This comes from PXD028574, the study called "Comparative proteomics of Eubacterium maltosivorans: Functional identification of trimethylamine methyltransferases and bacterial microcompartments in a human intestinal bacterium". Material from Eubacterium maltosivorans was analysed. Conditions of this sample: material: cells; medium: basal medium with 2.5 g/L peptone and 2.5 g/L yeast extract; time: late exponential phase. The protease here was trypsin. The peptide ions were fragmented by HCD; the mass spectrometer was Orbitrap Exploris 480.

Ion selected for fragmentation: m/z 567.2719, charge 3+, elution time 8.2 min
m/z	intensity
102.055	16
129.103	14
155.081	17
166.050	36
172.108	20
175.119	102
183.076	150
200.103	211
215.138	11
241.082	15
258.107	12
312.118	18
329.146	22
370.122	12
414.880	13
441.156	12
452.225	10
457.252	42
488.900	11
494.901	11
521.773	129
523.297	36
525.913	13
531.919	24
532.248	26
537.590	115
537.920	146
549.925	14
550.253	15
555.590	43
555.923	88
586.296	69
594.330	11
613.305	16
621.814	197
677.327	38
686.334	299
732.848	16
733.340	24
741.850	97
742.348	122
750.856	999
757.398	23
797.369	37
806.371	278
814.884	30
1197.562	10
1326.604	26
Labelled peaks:
102.055 → Imm-E
172.108 → a2
175.119 → y1
183.076 → b2-17
200.103 → b2
258.107 → internal QE
312.118 → b3-17
329.146 → b3
441.156 → b4-17
457.252 → y7(2+)
521.773 → y8(2+)
523.297 → y4
586.296 → y9(2+)
594.330 → y5
613.305 → y10-17(2+)
621.814 → y10(2+)
677.327 → y11-18(2+)
686.334 → y11(2+)
741.850 → y12-18(2+)
742.348 → y12-17(2+)
750.856 → y12(2+)
757.398 → y6
806.371 → y13-17(2+)
814.884 → y13(2+)
Best candidate: AQEEAEERYAGYKR
P(correct): 99%
PTMs: none | Theoretical neutral mass: 1698.7962 Da | Error: -1.3 ppm | Explained intensity: 80% | Source protein: Pyruvate:ferredoxin oxidoreductase (nifJ, A0A4P9C5U9) | Residues: 1159-1172 | Residues whose order the peaks leave open: G11-K13